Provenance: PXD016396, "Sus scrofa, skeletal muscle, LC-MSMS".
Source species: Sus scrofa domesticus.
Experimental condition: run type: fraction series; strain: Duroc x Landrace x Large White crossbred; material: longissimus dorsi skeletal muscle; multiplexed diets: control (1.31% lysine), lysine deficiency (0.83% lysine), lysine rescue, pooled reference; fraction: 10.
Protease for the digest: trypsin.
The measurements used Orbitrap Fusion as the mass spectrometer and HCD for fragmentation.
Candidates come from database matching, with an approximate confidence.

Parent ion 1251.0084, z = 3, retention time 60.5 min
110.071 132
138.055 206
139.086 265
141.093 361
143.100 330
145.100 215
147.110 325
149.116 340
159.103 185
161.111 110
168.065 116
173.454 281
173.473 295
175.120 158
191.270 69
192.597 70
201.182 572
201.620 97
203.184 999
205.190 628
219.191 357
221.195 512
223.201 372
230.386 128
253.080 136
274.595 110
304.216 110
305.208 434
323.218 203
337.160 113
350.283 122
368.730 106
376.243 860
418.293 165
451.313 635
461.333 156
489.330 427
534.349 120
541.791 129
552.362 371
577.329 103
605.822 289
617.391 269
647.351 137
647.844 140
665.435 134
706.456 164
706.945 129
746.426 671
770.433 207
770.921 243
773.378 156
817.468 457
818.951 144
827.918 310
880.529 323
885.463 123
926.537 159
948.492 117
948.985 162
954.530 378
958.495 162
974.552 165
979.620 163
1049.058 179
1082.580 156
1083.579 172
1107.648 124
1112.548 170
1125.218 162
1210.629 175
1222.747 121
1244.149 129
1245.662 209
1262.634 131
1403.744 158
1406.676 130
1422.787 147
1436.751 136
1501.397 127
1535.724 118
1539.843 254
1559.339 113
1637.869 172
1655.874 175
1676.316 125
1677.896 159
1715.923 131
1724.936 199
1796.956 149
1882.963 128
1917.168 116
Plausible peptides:
* (+304.21)-ALQEAHQQTLDDLQAEEDK(+304.21)VNTLTK(+304.21) (high, 99%)
PTMs: an iTRAQ 8-plex tag on the N-terminus, an iTRAQ 8-plex tag on K19 and an iTRAQ 8-plex tag on K25; Formula: C140[13C]21H268N43[15N]3O55; Precursor mass error: -4.5 ppm; Share of listed intensity explained: 37%; Order not fixed by the main ion series: T9-D12, L13-Q14, A15-D18, N21-T22
Annotated peaks:
110.07	imm. H
305.21	whole tag
337.16	int(AHQ)
376.24	b1
451.31	y1
461.33	a2
489.33	b2
534.35	y2-H2O
541.79	b7++
552.36	y2
605.82	b8++
617.39	b3
647.35	b9-H2O++
647.84	b9-NH3++
665.44	y3
706.46	y7++
746.43	b4
817.47	b5
827.92	b12++
880.53	y5
948.49	b14++
948.99	b14++ iso1
954.53	b6
979.62	y6
1082.58	b7
1083.58	b7 iso1
1210.63	b8
1559.34	y22-NH3++